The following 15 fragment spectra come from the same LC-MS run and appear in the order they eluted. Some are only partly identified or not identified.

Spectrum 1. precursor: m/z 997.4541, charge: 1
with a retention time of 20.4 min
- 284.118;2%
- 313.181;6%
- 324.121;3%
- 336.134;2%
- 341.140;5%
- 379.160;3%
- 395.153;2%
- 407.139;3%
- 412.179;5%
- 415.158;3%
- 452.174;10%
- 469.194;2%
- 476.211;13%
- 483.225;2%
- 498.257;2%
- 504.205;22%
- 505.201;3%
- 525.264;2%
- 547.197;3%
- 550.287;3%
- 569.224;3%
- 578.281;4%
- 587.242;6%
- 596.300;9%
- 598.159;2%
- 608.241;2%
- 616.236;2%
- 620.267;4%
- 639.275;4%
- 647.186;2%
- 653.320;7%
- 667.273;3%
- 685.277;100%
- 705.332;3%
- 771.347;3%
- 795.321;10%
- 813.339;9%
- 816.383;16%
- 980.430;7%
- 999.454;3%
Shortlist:
#1 AIQPDAGYY [99%]
Elemental formula: C46H64N10O15
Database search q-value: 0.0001
Protein match: pre-mRNA 3' end processing protein WDR33 (WDR33, Q9C0J8)
Protein positions: 81-89
Neutral mass: 996.447 Da
Identified fragments:
mz,ion
685.277,y6+
813.339,y7+
313.181,b3+
525.264,b5+
596.300,b6+
653.320,b7+
816.383,b8+
667.273,y6-H2O+
795.321,y7-H2O+
980.430,parent-NH3+
284.118,int. PDA
341.140,int. QPD
412.179,int. QPDA
504.205,int. PDAGY
505.201,int. PDAGY 13C

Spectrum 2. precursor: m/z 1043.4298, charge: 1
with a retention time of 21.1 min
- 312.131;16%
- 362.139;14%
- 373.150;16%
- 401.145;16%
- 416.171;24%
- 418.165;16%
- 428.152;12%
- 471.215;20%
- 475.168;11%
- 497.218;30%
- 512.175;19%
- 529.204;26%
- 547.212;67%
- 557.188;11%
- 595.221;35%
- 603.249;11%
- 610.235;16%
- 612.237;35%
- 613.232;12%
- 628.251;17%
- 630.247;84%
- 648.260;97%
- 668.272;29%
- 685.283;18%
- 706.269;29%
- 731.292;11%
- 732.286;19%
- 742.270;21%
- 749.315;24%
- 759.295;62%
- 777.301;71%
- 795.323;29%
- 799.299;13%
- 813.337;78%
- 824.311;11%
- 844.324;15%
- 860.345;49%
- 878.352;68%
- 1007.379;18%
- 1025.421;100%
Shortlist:
#1 TEQGMTETF [99%]
Elemental formula: C43H66N10O18S
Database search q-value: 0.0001
Protein match: RNA-splicing ligase RtcB homolog (RTCB, Q9Y3I0)
Protein positions: 415-423
Neutral mass: 1042.423 Da
Identified fragments:
mz,ion
497.218,y4+
628.251,y5+
685.283,y6+
813.337,y7+
416.171,b4+
547.212,b5+
648.260,b6+
777.301,b7+
878.352,b8+
795.323,y7-H2O+
529.204,b5-H2O+
630.247,b6-H2O+
759.295,b7-H2O+
860.345,b8-H2O+
749.315,a7+
1025.421,parent-H2O+
362.139,int. MTE
418.165,int. QGMT

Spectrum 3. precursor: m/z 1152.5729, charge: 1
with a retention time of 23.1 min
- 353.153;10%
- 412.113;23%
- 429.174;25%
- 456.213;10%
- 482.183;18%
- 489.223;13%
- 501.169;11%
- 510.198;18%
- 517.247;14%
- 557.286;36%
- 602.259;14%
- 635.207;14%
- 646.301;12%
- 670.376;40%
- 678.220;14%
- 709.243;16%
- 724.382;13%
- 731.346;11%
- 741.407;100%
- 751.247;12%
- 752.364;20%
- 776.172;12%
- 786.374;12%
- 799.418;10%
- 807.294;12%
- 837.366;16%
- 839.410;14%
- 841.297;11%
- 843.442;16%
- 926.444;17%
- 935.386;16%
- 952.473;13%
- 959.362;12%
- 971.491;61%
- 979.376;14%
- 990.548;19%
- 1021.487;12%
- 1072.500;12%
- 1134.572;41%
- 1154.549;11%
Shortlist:
#1 AEIDKLATEY [99%]
Elemental formula: C51H81N11O19
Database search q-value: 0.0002
Protein match: Inhibitor of growth protein 4 (ING4, Q9UNL4)
Protein positions: 40-49
Neutral mass: 1151.566 Da
Identified fragments:
mz,ion
724.382,y6+
839.410,y7+
952.473,y8+
557.286,b5+
670.376,b6+
741.407,b7+
971.491,b9+
1134.572,parent-H2O+

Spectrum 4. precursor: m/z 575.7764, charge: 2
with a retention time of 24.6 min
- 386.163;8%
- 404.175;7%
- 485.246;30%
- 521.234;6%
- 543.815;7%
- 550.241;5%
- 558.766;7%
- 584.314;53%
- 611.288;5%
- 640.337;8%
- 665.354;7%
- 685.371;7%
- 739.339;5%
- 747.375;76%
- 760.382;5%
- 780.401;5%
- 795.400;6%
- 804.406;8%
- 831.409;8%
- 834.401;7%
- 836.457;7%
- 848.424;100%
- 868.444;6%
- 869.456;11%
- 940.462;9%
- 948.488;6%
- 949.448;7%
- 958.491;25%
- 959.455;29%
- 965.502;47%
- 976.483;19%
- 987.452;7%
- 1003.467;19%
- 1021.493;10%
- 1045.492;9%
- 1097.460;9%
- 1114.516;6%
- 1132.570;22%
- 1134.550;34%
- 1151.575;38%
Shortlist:
#1 SSQTYVFRY [99%]
Elemental formula: C53H75N13O16
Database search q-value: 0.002
Protein match: Antiviral innate immune response effector IFIT1 (IFIT1, P09914)
Protein positions: 248-256
Neutral mass: 1149.538 Da
Identified fragments:
mz,ion
485.246,y3+
584.314,y4+
747.375,y5+
848.424,y6+
976.483,y7+
404.175,b4+
959.455,y7-NH3+
1045.492,y8-H2O+
386.163,b4-H2O+

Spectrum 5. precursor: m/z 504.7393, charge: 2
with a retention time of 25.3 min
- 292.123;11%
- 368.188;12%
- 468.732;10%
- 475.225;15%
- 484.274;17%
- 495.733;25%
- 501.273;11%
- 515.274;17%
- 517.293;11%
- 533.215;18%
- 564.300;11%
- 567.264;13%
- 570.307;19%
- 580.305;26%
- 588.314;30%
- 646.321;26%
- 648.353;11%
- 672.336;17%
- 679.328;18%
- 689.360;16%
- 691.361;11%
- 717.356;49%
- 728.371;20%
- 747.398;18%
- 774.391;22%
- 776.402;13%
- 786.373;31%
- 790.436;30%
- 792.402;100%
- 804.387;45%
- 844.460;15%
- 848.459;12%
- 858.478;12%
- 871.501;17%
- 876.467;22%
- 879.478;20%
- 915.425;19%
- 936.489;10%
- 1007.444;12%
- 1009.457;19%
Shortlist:
#1 SELKGMASW [99%]
Elemental formula: C44H69N11O14S
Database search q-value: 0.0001
Protein match: Anaphase-promoting complex subunit 4 (ANAPC4, Q9UJX5)
Protein positions: 364-372
Neutral mass: 1007.464 Da
Identified fragments:
mz,ion
292.123,y2+
679.328,y6+
792.402,y7+
515.274,b5+
646.321,b6+
717.356,b7+
804.387,b8+
533.215,y5-H2O+
774.391,y7-H2O+
786.373,b8-H2O+
689.360,a7+
776.402,a8+
495.733,parent-H2O++

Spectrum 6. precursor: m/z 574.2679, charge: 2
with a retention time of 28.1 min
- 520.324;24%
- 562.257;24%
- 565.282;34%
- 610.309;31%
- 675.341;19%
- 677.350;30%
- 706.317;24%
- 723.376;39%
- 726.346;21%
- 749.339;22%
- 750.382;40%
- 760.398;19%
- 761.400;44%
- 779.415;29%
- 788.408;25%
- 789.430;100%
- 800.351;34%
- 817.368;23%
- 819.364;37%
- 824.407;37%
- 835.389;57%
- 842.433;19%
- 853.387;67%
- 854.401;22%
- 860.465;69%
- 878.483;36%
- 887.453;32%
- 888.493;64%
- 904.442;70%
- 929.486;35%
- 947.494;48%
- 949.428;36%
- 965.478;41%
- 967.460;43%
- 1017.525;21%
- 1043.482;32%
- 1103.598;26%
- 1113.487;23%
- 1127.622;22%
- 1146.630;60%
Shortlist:
#1 NENGYKFLY [90%]
Elemental formula: C54H74N12O16
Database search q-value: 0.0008
Protein match: Phosphatidate phosphatase LPIN2 (LPIN2, Q92539)
Protein positions: 724-732
Neutral mass: 1146.521 Da
Identified fragments:
mz,ion
904.442,y7+
706.317,b6+
853.387,b7+
887.453,y7-NH3+
835.389,b7-H2O+
949.428,b8-NH3+
565.282,parent-H2O++
854.401,b7+ 13C

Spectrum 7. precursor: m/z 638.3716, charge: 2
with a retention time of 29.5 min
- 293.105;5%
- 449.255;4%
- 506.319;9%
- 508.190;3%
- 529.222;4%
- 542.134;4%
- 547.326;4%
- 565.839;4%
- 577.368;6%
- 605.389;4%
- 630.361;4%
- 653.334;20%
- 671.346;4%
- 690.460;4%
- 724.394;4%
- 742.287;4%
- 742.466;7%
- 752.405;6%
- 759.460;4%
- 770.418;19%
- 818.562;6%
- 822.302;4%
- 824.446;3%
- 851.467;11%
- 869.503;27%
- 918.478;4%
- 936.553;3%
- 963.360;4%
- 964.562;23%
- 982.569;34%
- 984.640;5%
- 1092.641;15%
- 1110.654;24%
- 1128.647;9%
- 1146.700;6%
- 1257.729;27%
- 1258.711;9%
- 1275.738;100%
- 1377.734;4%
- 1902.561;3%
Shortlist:
#1 EYLKHVVLKF [99%]
Elemental formula: C63H98N14O14
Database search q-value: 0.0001
Protein match: Golgin subfamily A member 1 (GOLGA1, Q92805)
Protein positions: 696-705
Neutral mass: 1274.729 Da
Identified fragments:
mz,ion
506.319,y4+
605.389,y5+
742.466,y6+
1146.700,y9+
293.105,b2+
671.346,b5+
770.418,b6+
869.503,b7+
982.569,b8+
1110.654,b9+
653.334,b5-H2O+
752.405,b6-H2O+
851.467,b7-H2O+
964.562,b8-H2O+
1092.641,b9-H2O+
547.326,b9-NH3++
1275.738,parent+

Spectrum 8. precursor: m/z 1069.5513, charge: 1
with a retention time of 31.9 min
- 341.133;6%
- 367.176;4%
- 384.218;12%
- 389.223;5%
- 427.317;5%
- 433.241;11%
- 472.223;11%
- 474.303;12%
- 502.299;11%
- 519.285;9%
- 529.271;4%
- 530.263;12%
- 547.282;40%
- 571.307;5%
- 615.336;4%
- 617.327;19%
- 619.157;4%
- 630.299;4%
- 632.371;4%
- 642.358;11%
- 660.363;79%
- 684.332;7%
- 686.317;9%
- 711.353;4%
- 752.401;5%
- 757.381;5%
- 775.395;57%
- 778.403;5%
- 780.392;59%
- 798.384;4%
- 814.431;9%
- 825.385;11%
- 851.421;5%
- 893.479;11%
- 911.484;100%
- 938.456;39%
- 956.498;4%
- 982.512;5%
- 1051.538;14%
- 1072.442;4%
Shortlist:
#1 SAPKYIDYL [99%]
Elemental formula: C51H76N10O15
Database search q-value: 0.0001
Neutral mass: 1068.544 Da
Identified fragments:
mz,ion
686.317,y5+
814.431,y6+
911.484,y7+
982.512,y8+
384.218,b4+
547.282,b5+
660.363,b6+
775.395,b7+
938.456,b8+
893.479,y7-H2O+
529.271,b5-H2O+
530.263,b5-NH3+
642.358,b6-H2O+
757.381,b7-H2O+
519.285,a5+
632.371,a6+
1051.538,parent-H2O+
502.299,int. PKYI
617.327,int. PKYID
780.392,int. PKYIDY

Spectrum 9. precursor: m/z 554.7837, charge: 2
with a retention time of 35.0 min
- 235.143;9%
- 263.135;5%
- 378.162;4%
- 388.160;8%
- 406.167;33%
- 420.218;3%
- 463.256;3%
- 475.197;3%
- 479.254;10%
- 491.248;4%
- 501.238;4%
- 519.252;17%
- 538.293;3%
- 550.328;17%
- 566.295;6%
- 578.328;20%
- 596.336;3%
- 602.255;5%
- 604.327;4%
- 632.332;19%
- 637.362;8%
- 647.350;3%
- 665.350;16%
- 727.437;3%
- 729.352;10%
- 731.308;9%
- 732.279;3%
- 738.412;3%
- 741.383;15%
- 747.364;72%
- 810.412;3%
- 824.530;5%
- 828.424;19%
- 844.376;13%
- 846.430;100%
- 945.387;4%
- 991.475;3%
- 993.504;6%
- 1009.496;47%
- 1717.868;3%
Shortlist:
#1 VYVDLIHSY [99%]
Elemental formula: C53H77N11O15
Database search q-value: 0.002
Protein match: 2'-5'-oligoadenylate synthase 3 (OAS3, Q9Y6K5)
Protein positions: 909-917
Neutral mass: 1107.553 Da
Identified fragments:
mz,ion
406.167,y3+
519.252,y4+
632.332,y5+
747.364,y6+
846.430,y7+
1009.496,y8+
263.135,b2+
388.160,y3-H2O+
501.238,y4-H2O+
729.352,y6-H2O+
828.424,y7-H2O+
991.475,y8-H2O+
235.143,a2+
378.162,int. YVD
479.254,int. DLIH
491.248,int. YVDL

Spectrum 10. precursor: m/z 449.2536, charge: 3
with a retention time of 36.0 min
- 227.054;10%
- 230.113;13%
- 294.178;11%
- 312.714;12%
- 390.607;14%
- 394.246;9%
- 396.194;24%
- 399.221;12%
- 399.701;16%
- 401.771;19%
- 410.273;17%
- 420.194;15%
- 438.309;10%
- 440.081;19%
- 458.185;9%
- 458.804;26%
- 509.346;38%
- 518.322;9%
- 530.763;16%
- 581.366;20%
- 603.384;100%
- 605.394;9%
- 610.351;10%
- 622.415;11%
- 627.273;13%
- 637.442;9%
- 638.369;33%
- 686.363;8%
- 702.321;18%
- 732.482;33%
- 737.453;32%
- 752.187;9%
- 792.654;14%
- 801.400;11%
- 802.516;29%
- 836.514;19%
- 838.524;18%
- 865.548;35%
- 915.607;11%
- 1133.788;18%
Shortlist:
#1 SEVDLAKPLVKF [90%]
Elemental formula: C63H104N14O18
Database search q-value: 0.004
Protein match: Programmed cell death 6-interacting protein (PDCD6IP, Q8WUM4)
Protein positions: 13-24
Neutral mass: 1344.739 Da
Identified fragments:
mz,ion
294.178,y2+
603.384,y5+
802.516,y7+
401.771,y7++
915.607,y8+
399.221,int. VDLA
410.273,int. LAKP
438.309,int. KPLV

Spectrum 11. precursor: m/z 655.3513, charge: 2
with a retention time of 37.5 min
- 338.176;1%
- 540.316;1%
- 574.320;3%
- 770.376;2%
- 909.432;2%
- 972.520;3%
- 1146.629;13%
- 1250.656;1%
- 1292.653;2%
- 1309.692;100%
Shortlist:
#1 GLNVRGFLDRY [60%]
Neutral mass: 1308.688 Da
Identified fragments:
mz,ion
338.176,y2+
770.376,y6+
540.316,b5+
972.520,b9+
909.432,y7-NH3+
1309.692,parent+

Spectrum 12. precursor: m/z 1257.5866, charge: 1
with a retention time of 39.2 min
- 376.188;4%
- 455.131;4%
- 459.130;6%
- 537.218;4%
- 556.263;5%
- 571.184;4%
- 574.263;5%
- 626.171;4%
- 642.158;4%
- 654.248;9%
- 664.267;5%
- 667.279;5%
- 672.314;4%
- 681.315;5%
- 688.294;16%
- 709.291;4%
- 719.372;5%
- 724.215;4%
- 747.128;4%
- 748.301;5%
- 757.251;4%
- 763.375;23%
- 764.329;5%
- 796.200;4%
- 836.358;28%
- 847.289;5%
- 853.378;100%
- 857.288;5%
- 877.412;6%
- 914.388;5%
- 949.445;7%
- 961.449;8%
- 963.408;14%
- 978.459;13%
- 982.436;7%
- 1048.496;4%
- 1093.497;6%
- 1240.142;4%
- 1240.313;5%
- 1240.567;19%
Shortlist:
#1 LYQPNFNTNF [90%]
Elemental formula: C59H80N14O17
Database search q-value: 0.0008
Protein match: Cytoplasmic FMR1-interacting protein 1 (CYFIP1, Q7L576)
Protein positions: 37-46
Neutral mass: 1256.579 Da
Identified fragments:
mz,ion
853.378,y7+
763.375,b6+
877.412,b7+
978.459,b8+
836.358,y7-NH3+
963.408,y8-H2O+
961.449,b8-NH3+
1240.567,parent-NH3+
574.263,int. PNFNT

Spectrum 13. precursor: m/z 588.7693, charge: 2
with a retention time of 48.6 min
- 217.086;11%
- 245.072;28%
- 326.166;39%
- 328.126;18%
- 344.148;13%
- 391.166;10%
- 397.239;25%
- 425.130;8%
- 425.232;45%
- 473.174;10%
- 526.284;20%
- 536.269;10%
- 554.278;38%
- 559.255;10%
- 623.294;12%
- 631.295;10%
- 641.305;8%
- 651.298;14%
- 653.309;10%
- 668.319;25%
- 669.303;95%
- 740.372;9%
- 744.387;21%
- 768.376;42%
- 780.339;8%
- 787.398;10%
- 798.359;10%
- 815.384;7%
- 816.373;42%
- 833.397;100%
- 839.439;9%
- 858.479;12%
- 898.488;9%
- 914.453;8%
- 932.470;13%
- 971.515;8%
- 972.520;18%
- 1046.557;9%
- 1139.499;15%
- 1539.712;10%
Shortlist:
#1 DEVPDLVENF [90%]
Elemental formula: C52H77N11O20
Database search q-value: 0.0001
Protein match: Transcription factor BTF3 (BTF3, P20290)
Protein positions: 188-197
Neutral mass: 1175.524 Da
Identified fragments:
mz,ion
833.397,y7+
932.470,y8+
245.072,b2+
344.148,b3+
669.303,b6+
768.376,b7+
391.166,y3-H2O+
815.384,y7-H2O+
816.373,y7-NH3+
914.453,y8-H2O+
651.298,b6-H2O+
217.086,a2+
641.305,a6+
740.372,a7+
326.166,int. EVP
425.232,int. VPDL
554.278,int. PDLVE
668.319,int. PDLVEN

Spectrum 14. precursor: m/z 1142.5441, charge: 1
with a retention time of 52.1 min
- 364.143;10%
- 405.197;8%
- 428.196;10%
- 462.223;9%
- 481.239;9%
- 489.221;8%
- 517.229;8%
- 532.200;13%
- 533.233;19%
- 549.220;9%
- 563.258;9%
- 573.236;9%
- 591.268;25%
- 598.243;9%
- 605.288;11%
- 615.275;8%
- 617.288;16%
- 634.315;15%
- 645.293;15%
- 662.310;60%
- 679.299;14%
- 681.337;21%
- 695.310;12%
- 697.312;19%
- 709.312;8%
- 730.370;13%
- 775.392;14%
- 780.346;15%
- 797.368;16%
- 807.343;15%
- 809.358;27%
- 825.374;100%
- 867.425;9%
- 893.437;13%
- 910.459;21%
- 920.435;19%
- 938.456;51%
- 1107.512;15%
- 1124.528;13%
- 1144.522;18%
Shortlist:
#1 GYLQEAYLW [99%]
Elemental formula: C56H75N11O15
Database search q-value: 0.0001
Protein match: Dermatan-sulfate epimerase (DSE, Q9UL01)
Protein positions: 224-232
Neutral mass: 1141.537 Da
Identified fragments:
mz,ion
481.239,y3+
681.337,y5+
809.358,y6+
462.223,b4+
591.268,b5+
662.310,b6+
825.374,b7+
938.456,b8+
645.293,b6-NH3+
807.343,b7-H2O+
920.435,b8-H2O+
634.315,a6+
797.368,a7+
910.459,a8+
1124.528,parent-H2O+
364.143,int. EAY

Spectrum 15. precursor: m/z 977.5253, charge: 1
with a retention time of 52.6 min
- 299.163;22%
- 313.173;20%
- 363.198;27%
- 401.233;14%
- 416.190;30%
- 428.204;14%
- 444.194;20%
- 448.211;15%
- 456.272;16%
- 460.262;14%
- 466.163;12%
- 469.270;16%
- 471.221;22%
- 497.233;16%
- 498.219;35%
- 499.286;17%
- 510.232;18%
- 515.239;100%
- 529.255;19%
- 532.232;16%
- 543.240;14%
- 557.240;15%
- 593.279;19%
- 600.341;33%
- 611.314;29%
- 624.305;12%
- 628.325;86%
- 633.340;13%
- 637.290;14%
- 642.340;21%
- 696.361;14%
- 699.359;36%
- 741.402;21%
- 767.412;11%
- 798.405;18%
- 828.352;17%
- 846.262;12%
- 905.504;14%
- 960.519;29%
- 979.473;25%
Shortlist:
#1 SEVQAILAF [99%]
Elemental formula: C45H72N10O14
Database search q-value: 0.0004
Protein match: Fermitin family homolog 3 (FERMT3, Q86UX7)
Protein positions: 468-476
Neutral mass: 976.518 Da
Identified fragments:
mz,ion
444.194,b4+
515.239,b5+
628.325,b6+
741.402,b7+
497.233,b5-H2O+
498.219,b5-NH3+
611.314,b6-NH3+
600.341,a6+
960.519,parent-NH3+

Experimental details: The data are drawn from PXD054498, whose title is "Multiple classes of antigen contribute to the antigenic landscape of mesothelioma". Organism of origin: Homo sapiens. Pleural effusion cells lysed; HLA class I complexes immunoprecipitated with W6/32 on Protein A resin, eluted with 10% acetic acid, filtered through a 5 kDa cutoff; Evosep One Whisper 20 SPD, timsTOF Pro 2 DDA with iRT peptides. The sample: material: pleural effusion cells; clinical group: epithelioid malignant pleural mesothelioma; extract: HLA class I peptides (W6/32 immunoprecipitation). The peptides were measured without protease digestion. The instrument was Bruker Daltonics timsTOF series.